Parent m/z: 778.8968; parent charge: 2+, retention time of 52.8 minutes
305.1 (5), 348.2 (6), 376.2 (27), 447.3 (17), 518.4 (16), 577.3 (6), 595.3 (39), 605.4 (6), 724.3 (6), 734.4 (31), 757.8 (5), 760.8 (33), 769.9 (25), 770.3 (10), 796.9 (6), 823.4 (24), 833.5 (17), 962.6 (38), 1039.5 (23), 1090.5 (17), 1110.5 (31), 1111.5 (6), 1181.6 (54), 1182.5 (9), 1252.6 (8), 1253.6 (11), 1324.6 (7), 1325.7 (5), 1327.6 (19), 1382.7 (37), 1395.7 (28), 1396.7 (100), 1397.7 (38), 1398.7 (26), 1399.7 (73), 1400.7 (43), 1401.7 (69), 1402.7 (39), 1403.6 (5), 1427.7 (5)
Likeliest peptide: [TMTpro]-AAASEVEQYER [0.99]
Backbone bonds with an ion: 10 of 10
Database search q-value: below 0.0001
Precursor neutral mass: 1555.779 Da
Residues the ladder does not order: none
Marked peaks: [(348.2, "a1"), (376.2, "b1"), (447.3, "b2"), (518.4, "b3"), (577.3, "y4-H2O"), (595.3, "y4"), (605.4, "b4"), (724.3, "y5"), (734.4, "b5"), (769.9, "precursor-H2O++"), (823.4, "y6"), (833.5, "b6"), (962.6, "b7"), (1039.5, "y8"), (1090.5, "b8"), (1110.5, "y9"), (1111.5, "y9 isotope"), (1181.6, "y10"), (1182.5, "y10 isotope"), (1253.6, "b9"), (1382.7, "b10")]

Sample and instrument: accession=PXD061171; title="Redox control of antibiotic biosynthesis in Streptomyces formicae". Derived from Streptomyces formicae. Experimental condition: material: whole-cell biomass; medium: SFM agar; time: 5 days growth. For digestion, trypsin was used. Tandem mass spectra were obtained on Orbitrap Eclipse by means of CID fragmentation. MS2 resolution: low (0.5 m/z tolerance).